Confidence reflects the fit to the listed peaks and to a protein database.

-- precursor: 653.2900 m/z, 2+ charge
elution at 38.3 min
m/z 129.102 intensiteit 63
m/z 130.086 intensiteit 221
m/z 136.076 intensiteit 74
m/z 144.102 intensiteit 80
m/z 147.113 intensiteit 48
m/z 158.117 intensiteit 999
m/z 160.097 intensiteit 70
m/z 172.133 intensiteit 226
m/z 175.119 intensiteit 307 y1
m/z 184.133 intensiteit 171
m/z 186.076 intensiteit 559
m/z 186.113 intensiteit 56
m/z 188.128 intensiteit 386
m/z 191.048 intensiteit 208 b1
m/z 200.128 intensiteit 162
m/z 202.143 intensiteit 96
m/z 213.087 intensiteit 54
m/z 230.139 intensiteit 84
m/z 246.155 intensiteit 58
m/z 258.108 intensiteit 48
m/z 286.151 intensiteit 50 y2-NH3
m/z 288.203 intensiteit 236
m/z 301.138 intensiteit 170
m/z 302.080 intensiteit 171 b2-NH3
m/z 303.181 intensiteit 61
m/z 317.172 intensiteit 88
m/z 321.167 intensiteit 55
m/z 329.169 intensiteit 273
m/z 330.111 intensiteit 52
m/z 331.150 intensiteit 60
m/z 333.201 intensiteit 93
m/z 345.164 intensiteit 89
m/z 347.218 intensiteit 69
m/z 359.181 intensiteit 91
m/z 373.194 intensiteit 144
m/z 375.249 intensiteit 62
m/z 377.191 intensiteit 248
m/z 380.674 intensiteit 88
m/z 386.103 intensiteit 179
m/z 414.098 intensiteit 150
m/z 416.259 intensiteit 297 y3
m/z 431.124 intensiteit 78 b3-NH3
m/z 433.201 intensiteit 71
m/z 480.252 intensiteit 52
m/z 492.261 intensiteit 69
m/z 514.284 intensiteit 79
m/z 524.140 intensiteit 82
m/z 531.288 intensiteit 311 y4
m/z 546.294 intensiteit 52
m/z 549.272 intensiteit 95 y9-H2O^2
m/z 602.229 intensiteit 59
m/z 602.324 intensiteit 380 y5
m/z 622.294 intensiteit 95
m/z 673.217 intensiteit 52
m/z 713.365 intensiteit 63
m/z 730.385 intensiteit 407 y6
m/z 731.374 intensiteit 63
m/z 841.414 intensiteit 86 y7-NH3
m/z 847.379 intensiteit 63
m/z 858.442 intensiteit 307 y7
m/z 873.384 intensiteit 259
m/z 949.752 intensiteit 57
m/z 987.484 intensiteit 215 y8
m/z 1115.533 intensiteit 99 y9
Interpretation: [Carbamyl]-M[Oxidation]QEQQADLQR (prob. 0.99)
Mods: carbamylation on the N-terminus and oxidation on M1
Formula: C50H84N18O21S
Calculated mass: 1304.5779 Da
Matched intensity: 31%
Neutral mass: 1304.565 Da
Stretches of unproven order: L8-Q9

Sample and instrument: Taxon: Homo sapiens. Experimental condition: run type: fraction series; strain: HEK293; material: cells; dose: 250 µg peptide; fraction: 01. Protease: trypsin. Frag. method: HCD.